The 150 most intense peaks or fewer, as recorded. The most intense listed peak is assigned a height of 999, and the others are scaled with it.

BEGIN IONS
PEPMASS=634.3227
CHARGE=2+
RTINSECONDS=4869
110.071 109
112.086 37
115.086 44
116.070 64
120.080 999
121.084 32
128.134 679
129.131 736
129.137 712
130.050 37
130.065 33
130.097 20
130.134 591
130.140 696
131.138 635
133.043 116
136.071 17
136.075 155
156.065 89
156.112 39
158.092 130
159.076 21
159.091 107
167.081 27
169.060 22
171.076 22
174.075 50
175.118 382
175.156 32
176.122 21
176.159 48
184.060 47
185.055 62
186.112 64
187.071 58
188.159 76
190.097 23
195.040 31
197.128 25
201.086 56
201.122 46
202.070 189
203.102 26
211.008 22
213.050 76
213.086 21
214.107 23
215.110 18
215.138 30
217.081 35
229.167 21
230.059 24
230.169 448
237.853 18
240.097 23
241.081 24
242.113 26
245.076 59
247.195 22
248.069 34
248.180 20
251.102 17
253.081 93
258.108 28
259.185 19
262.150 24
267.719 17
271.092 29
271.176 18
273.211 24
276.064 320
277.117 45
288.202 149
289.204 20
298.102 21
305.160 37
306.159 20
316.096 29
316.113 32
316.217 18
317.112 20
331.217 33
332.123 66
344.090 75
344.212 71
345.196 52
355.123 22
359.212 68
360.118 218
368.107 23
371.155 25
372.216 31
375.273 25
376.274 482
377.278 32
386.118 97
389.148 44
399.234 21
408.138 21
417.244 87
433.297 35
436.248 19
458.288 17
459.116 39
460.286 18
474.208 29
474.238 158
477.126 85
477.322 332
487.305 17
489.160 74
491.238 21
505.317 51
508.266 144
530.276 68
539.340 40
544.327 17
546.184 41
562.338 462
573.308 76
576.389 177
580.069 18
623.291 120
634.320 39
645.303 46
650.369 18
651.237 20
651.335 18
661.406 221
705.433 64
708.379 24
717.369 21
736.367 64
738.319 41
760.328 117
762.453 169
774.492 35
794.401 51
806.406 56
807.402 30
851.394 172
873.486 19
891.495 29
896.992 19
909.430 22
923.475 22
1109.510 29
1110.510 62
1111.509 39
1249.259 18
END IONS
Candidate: (tmt)-EN(deam)VYDELR (almost certain)
Mods: a TMT 6/10/11-plex tag on the N-terminus and deamidation on N2; Molecular formula: C52[13C]4H87N12[15N]O20; Precursor error: +1.1 ppm; Intensity explained: 43%; Backbone bonds with an ion: 7 of 7; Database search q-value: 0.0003
Peak labels: tag reporter at 129.131; tag reporter at 129.137; tag reporter at 130.140; tag reporter at 128.134; tag reporter at 131.138; tag reporter at 130.134; cleaved tag at 230.169; y1 at 175.118; b5 at 851.394; b2 at 474.238; immonium Y at 136.075; y2 at 288.202; y1-NH3 at 158.092; y3 at 417.244; b3 at 573.308; b1 at 359.212; b4 at 736.367; y6 at 794.401; prec++ at 634.320; immonium R-NH3 at 112.086; a1 at 331.217; a4 at 708.379; y7 at 909.430; y1 M+1 at 176.122; y3-H2O at 399.234; y2 M+1 at 289.204; y2-NH3 at 271.176

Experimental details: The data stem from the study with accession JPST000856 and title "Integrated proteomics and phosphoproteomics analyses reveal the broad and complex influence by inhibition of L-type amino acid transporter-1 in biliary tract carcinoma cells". organism=Homo sapiens. Sample conditions: strain: KKU-213; material: biliary tract cancer cells; extract: whole proteome. Peptides were generated by digestion with trypsin. MS instrument: Q Exactive.